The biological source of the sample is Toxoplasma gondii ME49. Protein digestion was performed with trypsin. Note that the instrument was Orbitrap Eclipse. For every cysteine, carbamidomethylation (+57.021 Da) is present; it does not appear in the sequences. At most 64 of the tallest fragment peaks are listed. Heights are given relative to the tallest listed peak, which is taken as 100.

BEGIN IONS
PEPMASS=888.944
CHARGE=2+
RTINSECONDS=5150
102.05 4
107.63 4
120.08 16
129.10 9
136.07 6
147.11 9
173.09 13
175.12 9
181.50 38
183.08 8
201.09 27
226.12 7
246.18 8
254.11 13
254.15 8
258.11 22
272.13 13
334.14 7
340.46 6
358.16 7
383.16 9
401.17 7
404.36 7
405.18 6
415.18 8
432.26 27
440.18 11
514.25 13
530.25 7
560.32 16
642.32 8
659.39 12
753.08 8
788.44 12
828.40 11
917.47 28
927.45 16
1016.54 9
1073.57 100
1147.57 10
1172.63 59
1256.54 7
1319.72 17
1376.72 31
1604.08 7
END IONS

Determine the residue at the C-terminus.
Residue: lysine (K).

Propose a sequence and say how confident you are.
EAAEGFVGVEEVQWVK 99%

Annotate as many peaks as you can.
102.05  a1
120.08  imm F
129.10  y1-H2O
147.11  y1
173.09  a2
183.08  b2-H2O
201.09  b2
246.18  y2
254.11  b3-H2O
258.11  int. AEG
272.13  b3
334.14  int. EGF
383.16  b4-H2O
401.17  b4
405.18  int. AEGF
415.18  int. GVEE
432.26  y3
440.18  b5-H2O
560.32  y4
659.39  y5
788.44  y6
917.47  y7
1016.54  y8
1073.57  y9
1172.63  y10
1376.72  y12

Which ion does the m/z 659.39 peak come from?
Ion y5 is the peak at m/z 659.39: the last 5 residues (VQWVK), charge 1+.

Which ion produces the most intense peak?
The ion at m/z 1073.57 is y9, corresponding to the last 9 residues (GVEEVQWVK), charge 1+.

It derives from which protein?
Serine aminopeptidase S33 domain-containing protein (TGME49_286580, S8F5C0), residues 733 to 748.